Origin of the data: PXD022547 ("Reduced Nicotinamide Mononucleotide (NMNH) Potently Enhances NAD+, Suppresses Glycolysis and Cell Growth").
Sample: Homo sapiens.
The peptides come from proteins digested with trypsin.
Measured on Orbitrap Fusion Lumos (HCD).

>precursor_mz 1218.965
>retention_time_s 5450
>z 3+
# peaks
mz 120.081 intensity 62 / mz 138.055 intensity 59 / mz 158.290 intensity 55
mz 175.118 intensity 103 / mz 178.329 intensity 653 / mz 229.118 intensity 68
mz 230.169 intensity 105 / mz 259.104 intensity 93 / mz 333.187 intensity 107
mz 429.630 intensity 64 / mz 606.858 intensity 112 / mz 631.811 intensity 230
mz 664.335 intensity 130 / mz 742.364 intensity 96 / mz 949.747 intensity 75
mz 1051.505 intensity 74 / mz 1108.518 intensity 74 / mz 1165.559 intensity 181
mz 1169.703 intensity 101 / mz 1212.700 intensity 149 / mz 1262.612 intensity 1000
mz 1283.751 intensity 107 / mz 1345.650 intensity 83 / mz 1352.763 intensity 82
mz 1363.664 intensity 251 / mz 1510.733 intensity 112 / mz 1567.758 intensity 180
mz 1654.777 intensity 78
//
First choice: SGNVAELALK(+229.16)ATLVESSTSGFTPGGGGSSVSMIASR
Probability: 90%
Modified residues: a TMT 6/10/11-plex tag on K10 | Chemical formula: C152[13C]4H261N42[15N]O55S | Calculated mass: 3653.8773 Da | Explained intensity: 74% | Bond coverage: 14 of 35 | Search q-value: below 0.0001 | Source protein: Nuclear autoantigenic sperm protein (NASP, P49321) | Taxon: Homo sapiens | Residues whose order the peaks leave open: S1-N3, V4-A8, L9-K10, T12-T18, G26-V30, S31-I33, A34-S35
Peak assignments: y14 (1262.61), y15 (1363.66), y14 2+ (631.81), y13 (1165.56), y17 (1567.76), b10 (1212.70), y6 (664.34), b10 2+ (606.86), y16 (1510.73), b11 (1283.75), y3 (333.19), tag ion (230.17), y1 (175.12), b8 (742.36), b3 (259.10), y15-H2O (1345.65), y18 (1654.78), y11 (1051.51), int(VE) (229.12), F immonium (120.08)